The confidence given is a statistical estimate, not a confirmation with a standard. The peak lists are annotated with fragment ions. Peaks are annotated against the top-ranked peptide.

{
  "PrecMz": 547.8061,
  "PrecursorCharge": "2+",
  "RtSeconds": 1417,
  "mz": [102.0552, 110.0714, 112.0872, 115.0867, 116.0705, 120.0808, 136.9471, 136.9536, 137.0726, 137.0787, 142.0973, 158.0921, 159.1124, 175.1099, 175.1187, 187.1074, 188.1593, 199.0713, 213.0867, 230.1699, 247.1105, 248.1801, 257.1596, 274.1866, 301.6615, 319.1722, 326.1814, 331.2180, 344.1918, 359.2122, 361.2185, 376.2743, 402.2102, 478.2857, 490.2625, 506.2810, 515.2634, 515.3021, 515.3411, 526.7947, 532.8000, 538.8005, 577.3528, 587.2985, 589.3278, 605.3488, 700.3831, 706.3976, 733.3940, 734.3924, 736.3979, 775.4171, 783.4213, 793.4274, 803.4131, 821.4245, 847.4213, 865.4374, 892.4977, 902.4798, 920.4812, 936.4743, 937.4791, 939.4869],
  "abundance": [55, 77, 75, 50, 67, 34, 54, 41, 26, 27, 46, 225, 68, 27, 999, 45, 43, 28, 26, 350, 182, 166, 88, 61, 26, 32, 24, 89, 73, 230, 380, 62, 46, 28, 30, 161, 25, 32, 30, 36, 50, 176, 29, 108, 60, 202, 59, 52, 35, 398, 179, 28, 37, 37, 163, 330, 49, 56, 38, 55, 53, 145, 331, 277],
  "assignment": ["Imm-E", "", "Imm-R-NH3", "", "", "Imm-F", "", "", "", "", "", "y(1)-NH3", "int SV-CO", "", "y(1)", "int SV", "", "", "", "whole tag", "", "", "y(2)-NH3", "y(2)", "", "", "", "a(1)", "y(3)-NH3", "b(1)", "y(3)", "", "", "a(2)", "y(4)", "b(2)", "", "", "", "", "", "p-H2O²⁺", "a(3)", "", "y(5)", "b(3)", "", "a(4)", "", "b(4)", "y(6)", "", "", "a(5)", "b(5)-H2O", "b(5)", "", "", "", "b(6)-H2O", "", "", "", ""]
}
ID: (+229.16)-EFVESVR
Confidence in the match: 99%
Calculated monoisotopic mass: 1093.5971 Da | Precursor error: +0.5 ppm | Explained intensity: 66% | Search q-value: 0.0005 | Measured neutral mass: 1093.598 Da | Order not shown by the fragments: none

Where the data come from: The biological source of the sample is Oceanidesulfovibrio marinus. The sample: run type: fraction series; strain: CS1; material: cells. The proteins were cleaved with trypsin. Acquired on Q Exactive Plus with HCD.